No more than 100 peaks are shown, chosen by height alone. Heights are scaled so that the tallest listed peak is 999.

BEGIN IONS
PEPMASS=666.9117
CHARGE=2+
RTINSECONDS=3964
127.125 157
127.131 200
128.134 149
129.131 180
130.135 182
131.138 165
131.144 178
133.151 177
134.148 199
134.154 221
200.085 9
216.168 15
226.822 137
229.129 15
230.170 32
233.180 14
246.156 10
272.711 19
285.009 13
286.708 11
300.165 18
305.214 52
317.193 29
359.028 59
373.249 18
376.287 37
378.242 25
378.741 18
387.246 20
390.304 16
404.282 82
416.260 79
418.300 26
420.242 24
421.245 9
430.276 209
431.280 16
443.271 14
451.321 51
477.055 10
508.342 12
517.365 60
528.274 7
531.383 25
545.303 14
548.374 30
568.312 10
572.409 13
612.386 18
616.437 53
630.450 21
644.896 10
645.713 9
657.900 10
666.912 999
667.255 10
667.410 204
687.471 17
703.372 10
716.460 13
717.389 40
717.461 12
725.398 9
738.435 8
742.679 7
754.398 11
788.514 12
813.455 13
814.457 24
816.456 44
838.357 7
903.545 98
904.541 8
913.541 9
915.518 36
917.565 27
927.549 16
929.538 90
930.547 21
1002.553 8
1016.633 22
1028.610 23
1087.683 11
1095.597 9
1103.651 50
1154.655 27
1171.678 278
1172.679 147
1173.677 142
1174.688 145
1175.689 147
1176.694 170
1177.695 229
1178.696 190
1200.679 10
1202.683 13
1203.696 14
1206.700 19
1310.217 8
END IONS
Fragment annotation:
- 246.156: y2
- 317.193: y3
- 430.276: y4
- 545.303: y5
- 717.389: y7
- 816.456: y8
- 929.538: y9
- 404.282: b1
- 517.365: b2
- 616.437: b3
- 687.471: b4
- 788.514: b5
- 903.545: b6
- 1016.633: b7
- 229.129: y2-NH3
- 300.165: y3-NH3
- 528.274: y5-NH3
- 376.287: a1
- 657.900: parent-H2O++
- 666.912: parent++
- 305.214: intact tag
- 127.125: tag reporter
- 127.131: tag reporter
- 128.134: tag reporter
- 129.131: tag reporter
- 130.135: tag reporter
- 131.138: tag reporter
- 131.144: tag reporter
- 133.151: tag reporter
- 134.148: tag reporter
- 134.154: tag reporter
- 431.280: y4 iso1
- 667.410: parent++ iso1
- 904.541: b6 iso1
- 930.547: y9 iso1
Peptide: (tmtpro)-VLVATDIAAR
Confidence in the match: confident, 99%
Other contenders: none found
Modifications: a TMTpro tag on the N-terminus; Precursor mass error: -0.7 ppm; Intensity explained: 60%; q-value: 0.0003; Protein: DEAD-box ATP-dependent RNA helicase RhpA (rhlE, Q6MR64); Position in protein: 300-309; Organism: Bdellovibrio bacteriovorus

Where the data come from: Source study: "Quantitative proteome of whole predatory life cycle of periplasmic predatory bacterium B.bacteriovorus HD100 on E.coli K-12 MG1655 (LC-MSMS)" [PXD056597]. Sample source (organism): Bdellovibrio bacteriovorus HD100. Sample conditions: strain: HD100 and K-12 MG1655; material: cell pellet; genotype: wild type; medium: Ca/HEPES buffer. Peptides were generated by digestion with trypsin. The spectra were recorded on Orbitrap Fusion Lumos.